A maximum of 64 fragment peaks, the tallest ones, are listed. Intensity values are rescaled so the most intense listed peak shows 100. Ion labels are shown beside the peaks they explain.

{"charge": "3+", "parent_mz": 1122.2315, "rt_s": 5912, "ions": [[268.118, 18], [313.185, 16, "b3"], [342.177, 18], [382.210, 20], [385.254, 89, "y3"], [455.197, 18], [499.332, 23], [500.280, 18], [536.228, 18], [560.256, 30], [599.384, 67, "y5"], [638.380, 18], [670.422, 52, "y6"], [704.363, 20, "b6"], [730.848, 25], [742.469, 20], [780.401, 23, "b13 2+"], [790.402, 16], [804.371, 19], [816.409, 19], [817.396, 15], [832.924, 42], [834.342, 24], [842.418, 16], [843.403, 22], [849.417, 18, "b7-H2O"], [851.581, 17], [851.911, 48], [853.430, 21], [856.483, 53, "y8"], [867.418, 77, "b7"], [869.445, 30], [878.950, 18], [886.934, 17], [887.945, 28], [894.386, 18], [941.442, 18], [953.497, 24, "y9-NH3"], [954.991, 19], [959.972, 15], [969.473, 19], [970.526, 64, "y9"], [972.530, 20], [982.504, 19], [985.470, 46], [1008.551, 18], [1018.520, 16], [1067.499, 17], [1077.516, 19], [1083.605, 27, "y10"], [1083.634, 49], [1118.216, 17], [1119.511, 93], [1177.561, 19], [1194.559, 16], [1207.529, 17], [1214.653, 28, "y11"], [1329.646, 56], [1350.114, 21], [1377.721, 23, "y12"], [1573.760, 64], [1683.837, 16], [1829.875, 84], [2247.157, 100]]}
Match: ALQLDYYHTPLMIGAAASAYMINDAATILPR, high, 90%
Chemical formula: C152H238N38O44S2 | Calculated monoisotopic mass: 3363.6996 Da | Explained intensity: 30% | Source protein: Vitellogenin-like (LOC109055132, A0A9Q9XNY4) | Location: 375-405 | Neutral mass: 3363.673 Da | Order not shown by the fragments: A1-Q3, L4-Y6, H8-I13, G14-A19, D24-A25, T27-I28, L29-R31

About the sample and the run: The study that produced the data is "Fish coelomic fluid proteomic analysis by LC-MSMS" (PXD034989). Proteolytic enzyme: trypsin. Source instrument: timsTOF Pro.